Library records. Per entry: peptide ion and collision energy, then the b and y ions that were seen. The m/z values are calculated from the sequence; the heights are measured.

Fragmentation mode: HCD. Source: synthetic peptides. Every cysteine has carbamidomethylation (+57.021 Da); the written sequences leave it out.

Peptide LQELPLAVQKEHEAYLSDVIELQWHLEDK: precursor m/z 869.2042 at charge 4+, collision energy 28
147.113[91] y1
242.150[952] b2
262.140[176] y2
371.193[1000] b3
391.182[94] y3
484.277[145] b4
504.266[141] y4
534.777[57] y8 2+
641.325[269] y5
655.841[93] y10 2+
689.025[34] b18 3+
806.404[34] y13 2+
827.405[261] y6
875.462[37] b15 2+
927.468[56] y23 3+
955.463[245] y7
965.163[51] y24 3+
997.513[470] y25 3+
1033.034[87] b18 2+
1068.547[321] y8
1071.559[62] b27 3+
1078.222[97] y27 3+
1082.568[149] b19 2+
1113.047[40] y18 2+
1177.569[47] y19 2+
1197.590[303] y9
1203.631[69] b21 2+
1241.616[47] y20 2+
1305.645[48] y21 2+
1310.674[245] y10
1409.742[52] y11
1495.767[39] y25 2+
1524.769[52] y12
1611.801[90] y13
1724.885[44] y14

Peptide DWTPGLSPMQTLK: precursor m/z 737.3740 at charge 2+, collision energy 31
147.113[52] y1
260.197[25] y2
302.114[546] b2
359.202[21] y6 2+
361.245[51] y3
402.718[8] y7 2+
403.161[123] b3
489.303[44] y4
536.297[620] y10 2+
557.235[6] b5
586.821[124] y11 2+
620.344[27] y5
670.320[11] b6
717.396[435] y6
757.352[4] b7
804.428[365] y7
917.512[118] y8
974.534[260] y9
1071.587[1000] y10
1172.634[70] y11

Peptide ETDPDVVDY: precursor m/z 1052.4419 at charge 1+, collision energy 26
182.081[4] y1
231.098[7] b2
297.108[19] y2
346.124[60] b3
396.177[17] y3
443.177[4] b4
495.245[19] y4
558.204[145] b5
657.273[1000] b6
707.325[406] y6
756.341[816] b7
822.352[56] y7
871.368[140] b8